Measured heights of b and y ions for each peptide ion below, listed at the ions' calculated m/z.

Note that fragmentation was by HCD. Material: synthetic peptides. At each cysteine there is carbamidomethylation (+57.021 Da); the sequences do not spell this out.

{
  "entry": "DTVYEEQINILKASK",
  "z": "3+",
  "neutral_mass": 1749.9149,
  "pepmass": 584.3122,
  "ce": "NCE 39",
  "peakList": {"147.113": [397, "y1"], "217.082": [999, "b2"], "234.145": [602, "y2"], "305.182": [867, "y3"], "316.150": [108, "b3"], "387.248": [24, "y7++"], "433.277": [891, "y4"], "443.790": [24, "y8++"], "479.214": [24, "b4"], "507.819": [24, "y9++"], "546.361": [927, "y5"], "572.340": [84, "y10++"], "636.862": [60, "y11++"], "659.445": [337, "y6"], "718.393": [120, "y12++"], "773.488": [939, "y7"], "886.572": [481, "y8"], "1014.631": [193, "y9"], "1143.673": [205, "y10"], "1272.716": [84, "y11"]}
}

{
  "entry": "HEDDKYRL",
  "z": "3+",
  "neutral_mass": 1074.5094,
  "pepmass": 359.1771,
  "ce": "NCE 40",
  "peakList": {"132.102": [40, "y1"], "267.109": [500, "b2"], "288.203": [280, "y2"], "290.184": [20, "y4++"], "382.136": [280, "b3"], "451.266": [999, "y3"], "497.163": [100, "b4"], "579.361": [90, "y4"]}
}

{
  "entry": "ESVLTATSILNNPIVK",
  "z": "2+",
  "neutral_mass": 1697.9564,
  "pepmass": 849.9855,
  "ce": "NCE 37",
  "peakList": {"147.113": [130, "y1"], "217.082": [290, "b2"], "246.181": [270, "y2"], "316.150": [360, "b3"], "359.265": [50, "y3"], "429.234": [70, "b4"], "456.318": [999, "y4"], "530.282": [30, "b5"], "570.361": [230, "y5"], "601.319": [20, "b6"], "684.404": [260, "y6"], "797.488": [320, "y7"], "910.572": [130, "y8"], "997.604": [200, "y9"], "1098.652": [210, "y10"], "1169.689": [160, "y11"], "1270.737": [170, "y12"], "1383.821": [50, "y13"]}
}

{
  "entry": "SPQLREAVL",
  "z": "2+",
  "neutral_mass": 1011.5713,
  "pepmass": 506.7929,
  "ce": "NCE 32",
  "peakList": {"132.102": [539, "y1"], "185.092": [210, "b2"], "231.170": [220, "y2"], "291.672": [70, "b5++"], "356.193": [160, "b6++"], "391.711": [509, "b7++"], "441.246": [140, "b8++"], "463.277": [509, "y8++"], "582.336": [110, "b5"], "587.351": [260, "y5"], "700.435": [639, "y6"], "711.378": [180, "b6"], "782.416": [999, "b7"], "828.494": [839, "y7"], "881.484": [549, "b8"], "925.547": [100, "y8"]}
}

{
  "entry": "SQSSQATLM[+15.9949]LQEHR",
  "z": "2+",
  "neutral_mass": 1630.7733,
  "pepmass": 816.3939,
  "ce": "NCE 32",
  "peakList": {"175.119": [320, "y1"], "216.098": [999, "b2"], "303.130": [350, "b3"], "312.178": [480, "y2"], "390.162": [40, "b4"], "441.220": [270, "y3"], "518.221": [50, "b5"], "557.787": [50, "y9++"], "569.279": [270, "y4"], "589.258": [80, "b6"], "621.817": [40, "y10++"], "665.333": [100, "y11++"], "682.363": [370, "y5"], "690.305": [40, "b7"], "708.849": [150, "y12++"], "803.389": [30, "b8"], "829.398": [280, "y6"], "942.483": [270, "y7"], "950.425": [20, "b9"], "1043.530": [480, "y8"], "1114.567": [430, "y9"], "1242.626": [140, "y10"], "1329.658": [110, "y11"], "1416.690": [210, "y12"]}
}

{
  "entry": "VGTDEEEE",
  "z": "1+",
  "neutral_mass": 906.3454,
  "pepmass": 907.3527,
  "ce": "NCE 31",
  "peakList": {"148.060": [522, "y1"], "157.097": [272, "b2"], "258.145": [613, "b3"], "373.172": [999, "b4"], "502.214": [636, "b5"], "631.257": [681, "b6"], "760.300": [590, "b7"]}
}

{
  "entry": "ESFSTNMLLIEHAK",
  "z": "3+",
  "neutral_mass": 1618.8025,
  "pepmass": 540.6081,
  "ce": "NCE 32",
  "peakList": {"147.113": [40, "y1"], "217.082": [60, "b2"], "218.150": [90, "y2"], "299.171": [50, "y5++"], "355.209": [260, "y3"], "355.713": [80, "y6++"], "412.255": [30, "y7++"], "477.776": [30, "y8++"], "484.251": [370, "y4"], "534.797": [100, "y9++"], "585.321": [150, "y10++"], "597.336": [699, "y5"], "628.837": [250, "y11++"], "666.273": [40, "b6"], "702.371": [50, "y12++"], "710.420": [999, "y6"], "745.887": [10, "y13++"], "797.313": [40, "b7"], "823.504": [470, "y7"], "954.544": [170, "y8"], "1068.587": [100, "y9"], "1169.635": [20, "y10"], "1256.667": [20, "y11"]}
}

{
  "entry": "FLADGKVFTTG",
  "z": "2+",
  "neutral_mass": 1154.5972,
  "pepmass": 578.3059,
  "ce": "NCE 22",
  "peakList": {"177.087": [120, "y2"], "261.160": [579, "b2"], "278.135": [50, "y3"], "332.197": [100, "b3"], "425.203": [10, "y4"], "447.224": [50, "b4"], "448.230": [30, "y9++"], "490.266": [30, "b9++"], "504.772": [40, "y10++"], "540.790": [50, "b10++"], "632.340": [10, "b6"], "652.366": [10, "y6"], "709.388": [110, "y7"], "731.409": [30, "b7"], "824.415": [210, "y8"], "878.477": [60, "b8"], "895.452": [999, "y9"], "979.525": [120, "b9"], "1008.536": [50, "y10"]}
}

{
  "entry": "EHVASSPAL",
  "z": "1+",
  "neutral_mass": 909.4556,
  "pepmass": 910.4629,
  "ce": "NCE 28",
  "peakList": {"267.109": [609, "b2"], "300.192": [380, "y3"], "366.177": [999, "b3"], "387.224": [80, "y4"], "437.214": [699, "b4"], "524.246": [440, "b5"], "545.293": [80, "y6"], "611.278": [729, "b6"], "644.361": [170, "y7"], "708.331": [50, "b7"], "779.368": [230, "b8"], "781.420": [80, "y8"]}
}

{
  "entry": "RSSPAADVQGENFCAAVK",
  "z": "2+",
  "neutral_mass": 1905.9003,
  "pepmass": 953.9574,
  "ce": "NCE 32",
  "peakList": {"147.113": [500, "y1"], "244.140": [60, "b2"], "246.181": [500, "y2"], "317.218": [370, "y3"], "331.172": [200, "b3"], "388.255": [310, "y4"], "485.241": [100, "b10++"], "499.262": [150, "b5"], "548.286": [220, "y5"], "549.762": [120, "b11++"], "570.299": [260, "b6"], "606.784": [260, "b12++"], "669.311": [20, "y12++"], "680.318": [809, "b13++"], "685.326": [999, "b7"], "695.354": [120, "y6"], "760.333": [220, "b14++"], "784.395": [460, "b8"], "788.875": [30, "y15++"], "795.852": [220, "b15++"], "809.397": [130, "y7"], "831.370": [180, "b16++"], "880.905": [60, "b17++"], "912.453": [699, "b9"], "938.440": [40, "y8"], "969.475": [140, "b10"], "995.461": [150, "y9"], "1098.517": [490, "b11"], "1123.520": [50, "y10"], "1212.560": [380, "b12"], "1222.589": [270, "y11"], "1337.615": [40, "y12"], "1359.629": [350, "b13"], "1408.653": [30, "y13"], "1519.659": [100, "b14"], "1576.742": [40, "y15"], "1590.697": [160, "b15"], "1661.734": [330, "b16"], "1750.807": [20, "y17"], "1760.802": [170, "b17"]}
}

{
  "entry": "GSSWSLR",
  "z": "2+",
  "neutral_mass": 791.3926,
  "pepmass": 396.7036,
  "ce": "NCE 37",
  "peakList": {"145.061": [110, "b2"], "175.119": [619, "y1"], "288.203": [160, "y2"], "375.235": [999, "y3"], "561.314": [420, "y4"], "648.346": [230, "y5"]}
}

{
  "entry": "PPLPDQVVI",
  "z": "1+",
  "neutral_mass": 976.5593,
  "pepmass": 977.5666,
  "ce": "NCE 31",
  "peakList": {"195.113": [100, "b2"], "308.197": [500, "b3"], "405.250": [70, "b4"], "520.277": [999, "b5"], "648.335": [529, "b6"], "670.377": [480, "y6"], "747.404": [829, "b7"], "783.461": [90, "y7"], "846.472": [549, "b8"], "880.514": [180, "y8"]}
}

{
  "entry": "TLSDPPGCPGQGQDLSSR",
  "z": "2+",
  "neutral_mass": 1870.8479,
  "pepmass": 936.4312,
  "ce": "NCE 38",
  "peakList": {"175.119": [80, "y1"], "215.139": [170, "b2"], "262.151": [40, "y2"], "349.183": [100, "y3"], "417.198": [30, "b4"], "462.267": [350, "y4"], "514.251": [40, "b5"], "522.757": [150, "y10++"], "577.294": [60, "y5"], "602.772": [50, "y11++"], "668.325": [30, "b7"], "679.810": [240, "y13++"], "705.353": [30, "y6"], "728.336": [959, "y14++"], "762.374": [230, "y7"], "828.356": [110, "b8"], "829.365": [30, "y16++"], "890.433": [60, "y8"], "947.454": [90, "y9"], "1044.507": [999, "y10"], "1204.537": [90, "y11"], "1261.559": [200, "y12"], "1358.612": [360, "y13"], "1455.665": [180, "y14"]}
}